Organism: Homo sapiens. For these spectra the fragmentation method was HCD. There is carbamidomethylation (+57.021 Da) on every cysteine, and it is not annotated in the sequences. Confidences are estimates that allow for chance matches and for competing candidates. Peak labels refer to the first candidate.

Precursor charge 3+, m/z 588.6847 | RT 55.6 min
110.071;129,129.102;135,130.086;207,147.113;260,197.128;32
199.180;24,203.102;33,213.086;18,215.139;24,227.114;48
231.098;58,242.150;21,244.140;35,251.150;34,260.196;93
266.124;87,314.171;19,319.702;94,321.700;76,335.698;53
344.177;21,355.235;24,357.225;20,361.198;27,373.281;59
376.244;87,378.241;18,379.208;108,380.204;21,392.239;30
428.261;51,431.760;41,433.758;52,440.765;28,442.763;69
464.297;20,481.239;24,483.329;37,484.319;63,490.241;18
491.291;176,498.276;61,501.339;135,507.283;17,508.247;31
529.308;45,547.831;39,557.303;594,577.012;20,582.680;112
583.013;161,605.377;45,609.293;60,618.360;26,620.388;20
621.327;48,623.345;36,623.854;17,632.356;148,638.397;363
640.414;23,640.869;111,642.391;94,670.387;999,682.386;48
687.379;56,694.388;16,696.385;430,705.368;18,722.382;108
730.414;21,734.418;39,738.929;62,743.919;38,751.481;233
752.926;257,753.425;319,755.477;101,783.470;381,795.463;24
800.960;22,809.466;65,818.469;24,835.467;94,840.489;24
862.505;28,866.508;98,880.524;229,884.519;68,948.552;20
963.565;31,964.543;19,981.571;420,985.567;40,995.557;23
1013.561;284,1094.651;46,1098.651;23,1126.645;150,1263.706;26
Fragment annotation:
* 147.113 = y1
* 260.196 = y2
* 373.281 = y3
* 501.339 = y4
* 638.397 = y5
* 319.702 = y5++
* 751.481 = y6
* 376.244 = y6++
* 880.524 = y7
* 440.765 = y7++
* 981.571 = y8
* 491.291 = y8++
* 1094.651 = y9
* 547.831 = y9++
* 244.140 = b2
* 357.225 = b3
* 428.261 = b4
* 557.303 = b5
* 670.387 = b6
* 335.698 = b6++
* 783.470 = b7
* 392.239 = b7++
* 884.519 = b8
* 442.763 = b8++
* 1013.561 = b9
* 507.283 = b9++
* 1126.645 = b10
* 1263.706 = b11
* 632.356 = b11++
* 696.385 = b12++
* 752.926 = b13++
* 809.466 = b14++
* 129.102 = y1-H2O
* 130.086 = y1-NH3
* 483.329 = y4-H2O
* 862.505 = y7-H2O
* 431.760 = y7-H2O++
* 963.565 = y8-H2O
* 964.543 = y8-NH3
* 227.114 = b2-NH3
* 866.508 = b8-H2O
* 433.758 = b8-H2O++
* 995.557 = b9-H2O
* 498.276 = b9-H2O++
* 623.345 = b11-H2O++
* 687.379 = b12-H2O++
* 743.919 = b13-H2O++
* 800.960 = b14-NH3++
* 529.308 = a5
* 642.391 = a6
* 755.477 = a7
* 985.567 = a9
* 1098.651 = a10
* 582.680 = parent-H2O+++
* 583.013 = parent-NH3+++
* 197.128 = int(LT-H2O)
* 203.102 = int(TE-CO)
* 213.086 = int(TE-H2O)
* 215.139 = int(LT)
* 231.098 = int(TE)
* 242.150 = int(QL)
* 251.150 = int(LH)
* 266.124 = int(HQ)
* 314.171 = int(IAE)
* 355.235 = int(QLI)
* 379.208 = int(LHQ)
* 481.239 = int(TELH)
* 508.247 = int(ELHQ)
* 110.071 = immonium H
* 753.425 = b13++ 13C
Candidate sequences: {"SRIAELLTELHQLIK": "99%"}
Modifications: none
Precursor error: +1.0 ppm
Share of listed intensity explained: 88%
Backbone bonds with an ion: 13 of 14
Species: Homo sapiens
Residues whose order the peaks leave open: S1-R2